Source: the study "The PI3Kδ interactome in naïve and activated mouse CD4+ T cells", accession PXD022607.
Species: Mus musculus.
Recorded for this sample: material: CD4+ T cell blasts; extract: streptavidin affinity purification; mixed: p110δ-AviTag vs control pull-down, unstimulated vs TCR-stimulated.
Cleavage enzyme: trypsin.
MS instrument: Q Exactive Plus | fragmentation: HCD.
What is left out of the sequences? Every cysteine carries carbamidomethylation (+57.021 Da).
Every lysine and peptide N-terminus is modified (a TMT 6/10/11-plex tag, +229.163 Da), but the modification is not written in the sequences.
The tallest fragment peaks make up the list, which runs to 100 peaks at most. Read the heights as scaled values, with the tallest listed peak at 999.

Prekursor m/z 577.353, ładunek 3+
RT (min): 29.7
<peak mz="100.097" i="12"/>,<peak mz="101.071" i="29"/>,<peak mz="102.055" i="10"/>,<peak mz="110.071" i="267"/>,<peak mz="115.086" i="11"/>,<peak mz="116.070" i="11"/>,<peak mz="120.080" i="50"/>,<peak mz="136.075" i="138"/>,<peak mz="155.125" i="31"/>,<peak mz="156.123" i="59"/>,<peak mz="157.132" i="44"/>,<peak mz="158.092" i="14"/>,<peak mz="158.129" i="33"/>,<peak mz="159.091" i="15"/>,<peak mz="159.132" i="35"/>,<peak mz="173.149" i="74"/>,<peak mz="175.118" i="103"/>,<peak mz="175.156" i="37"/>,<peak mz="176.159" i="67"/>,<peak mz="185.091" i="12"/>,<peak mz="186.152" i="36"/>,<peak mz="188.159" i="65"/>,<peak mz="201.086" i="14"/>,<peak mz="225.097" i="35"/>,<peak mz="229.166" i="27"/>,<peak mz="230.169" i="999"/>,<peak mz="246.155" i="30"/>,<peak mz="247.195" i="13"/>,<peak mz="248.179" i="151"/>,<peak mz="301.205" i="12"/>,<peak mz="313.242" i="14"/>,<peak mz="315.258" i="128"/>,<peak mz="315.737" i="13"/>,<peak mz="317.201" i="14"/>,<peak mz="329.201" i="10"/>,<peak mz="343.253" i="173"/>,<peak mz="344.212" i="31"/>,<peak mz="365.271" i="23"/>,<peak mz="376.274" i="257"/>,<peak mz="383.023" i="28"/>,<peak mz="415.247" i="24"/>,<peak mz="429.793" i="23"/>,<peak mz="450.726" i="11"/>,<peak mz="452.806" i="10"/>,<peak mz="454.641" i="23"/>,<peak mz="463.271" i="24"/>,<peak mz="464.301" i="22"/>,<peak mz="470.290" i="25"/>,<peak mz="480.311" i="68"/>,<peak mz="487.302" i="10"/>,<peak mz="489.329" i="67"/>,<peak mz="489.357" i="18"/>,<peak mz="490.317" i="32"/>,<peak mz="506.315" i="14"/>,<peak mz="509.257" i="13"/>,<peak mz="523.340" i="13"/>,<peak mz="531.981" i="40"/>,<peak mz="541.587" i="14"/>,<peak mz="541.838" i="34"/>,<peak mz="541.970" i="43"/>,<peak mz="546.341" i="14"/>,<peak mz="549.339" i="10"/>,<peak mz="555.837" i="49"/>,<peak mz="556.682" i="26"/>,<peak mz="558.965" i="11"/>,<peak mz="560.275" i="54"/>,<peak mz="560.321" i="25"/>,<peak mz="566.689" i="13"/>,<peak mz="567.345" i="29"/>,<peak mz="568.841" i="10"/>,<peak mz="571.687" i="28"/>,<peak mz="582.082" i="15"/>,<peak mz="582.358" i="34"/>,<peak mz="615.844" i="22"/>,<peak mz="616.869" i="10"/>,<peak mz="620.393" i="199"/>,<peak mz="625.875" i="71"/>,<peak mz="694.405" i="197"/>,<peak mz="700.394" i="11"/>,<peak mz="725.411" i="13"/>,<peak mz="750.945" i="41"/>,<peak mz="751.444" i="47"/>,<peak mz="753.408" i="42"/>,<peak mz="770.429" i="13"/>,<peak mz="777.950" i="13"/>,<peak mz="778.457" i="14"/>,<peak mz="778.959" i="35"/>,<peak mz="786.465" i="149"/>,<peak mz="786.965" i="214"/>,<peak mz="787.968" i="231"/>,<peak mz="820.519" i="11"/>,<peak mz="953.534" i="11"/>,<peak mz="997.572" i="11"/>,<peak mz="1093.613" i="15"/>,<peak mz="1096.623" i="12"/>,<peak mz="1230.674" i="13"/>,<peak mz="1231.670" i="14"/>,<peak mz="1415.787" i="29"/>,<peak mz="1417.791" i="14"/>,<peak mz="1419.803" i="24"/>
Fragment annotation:
imm. E 102.06
imm. H 110.07
imm. F 120.08
cleaved tag 230.17
a1+ 315.26
b1+ 343.25
y1+ 376.27
y8+++ 463.27
b2+ 480.31
y4++ 489.33
y2-NH3+ 506.32
y2+ 523.34
b6++ 555.84
b3+ 567.35
y6++ 582.36
y7-H2O++ 616.87
y3+ 620.39
y7++ 625.88
y8++ 694.41
a5+ 725.41
b5+ 753.41
Best match: LHSGEKPFK
Conf.: 95%
Elemental formula: C72[13C]12H135N16[15N]3O19 | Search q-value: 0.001 | Neutral mass: 1729.037 Da | Stretches of unproven order: G4-E5